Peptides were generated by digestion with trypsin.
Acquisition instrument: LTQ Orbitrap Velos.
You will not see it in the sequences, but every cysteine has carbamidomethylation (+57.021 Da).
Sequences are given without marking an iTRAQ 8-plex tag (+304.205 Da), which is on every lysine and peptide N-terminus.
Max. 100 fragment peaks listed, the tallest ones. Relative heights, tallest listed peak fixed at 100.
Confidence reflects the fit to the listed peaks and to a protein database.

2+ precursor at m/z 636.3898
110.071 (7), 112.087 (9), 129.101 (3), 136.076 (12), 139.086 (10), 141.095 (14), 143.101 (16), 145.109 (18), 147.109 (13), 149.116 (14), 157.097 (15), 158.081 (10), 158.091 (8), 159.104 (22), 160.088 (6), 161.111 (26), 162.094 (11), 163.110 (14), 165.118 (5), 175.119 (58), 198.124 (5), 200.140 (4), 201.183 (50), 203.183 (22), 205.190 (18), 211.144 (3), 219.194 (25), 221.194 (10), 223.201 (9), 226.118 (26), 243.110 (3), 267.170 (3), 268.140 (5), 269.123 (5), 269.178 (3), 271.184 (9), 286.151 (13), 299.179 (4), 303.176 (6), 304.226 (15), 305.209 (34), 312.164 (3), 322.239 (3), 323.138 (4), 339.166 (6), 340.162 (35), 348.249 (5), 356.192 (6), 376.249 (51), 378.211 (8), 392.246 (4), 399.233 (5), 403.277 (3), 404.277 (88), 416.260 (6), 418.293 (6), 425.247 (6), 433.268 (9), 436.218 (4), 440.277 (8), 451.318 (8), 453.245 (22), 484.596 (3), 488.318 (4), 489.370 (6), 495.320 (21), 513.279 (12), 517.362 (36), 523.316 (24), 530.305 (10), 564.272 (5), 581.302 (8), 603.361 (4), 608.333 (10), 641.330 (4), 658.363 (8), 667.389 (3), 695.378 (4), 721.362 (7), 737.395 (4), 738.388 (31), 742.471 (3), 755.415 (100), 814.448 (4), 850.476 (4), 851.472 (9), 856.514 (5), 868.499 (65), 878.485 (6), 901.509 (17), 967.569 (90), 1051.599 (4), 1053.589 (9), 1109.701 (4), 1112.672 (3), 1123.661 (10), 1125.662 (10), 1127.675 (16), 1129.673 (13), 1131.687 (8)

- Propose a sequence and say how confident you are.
  VLPQNLQR (0.99)

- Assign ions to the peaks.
  y6: 755.415
b1: 404.277
y7: 868.499
y1: 175.119
b2: 517.362
int PQN: 340.162
tag ion: 305.209
y6-NH3: 738.388
int LPQN: 453.245
y2-NH3: 286.151
y4-NH3: 513.279
y4: 530.305
y7-NH3: 851.472
imm(R-NH3): 112.087
y1-NH3: 158.091
int PQNLQ: 581.302
y6^2: 378.211
y5: 658.363
a2: 489.370
y3: 416.260
int QNL: 356.192
y2: 303.176
b5: 856.514
y3-NH3: 399.233
y5-NH3: 641.330
b4: 742.471

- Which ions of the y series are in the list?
  y1, y2, y3, y4, y5, y6 and y7.

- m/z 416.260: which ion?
  m/z 416.260 is labelled y3, which refers to the last 3 residues (LQR), charge 1+.

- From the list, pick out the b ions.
  b1, b2, b4 and b5.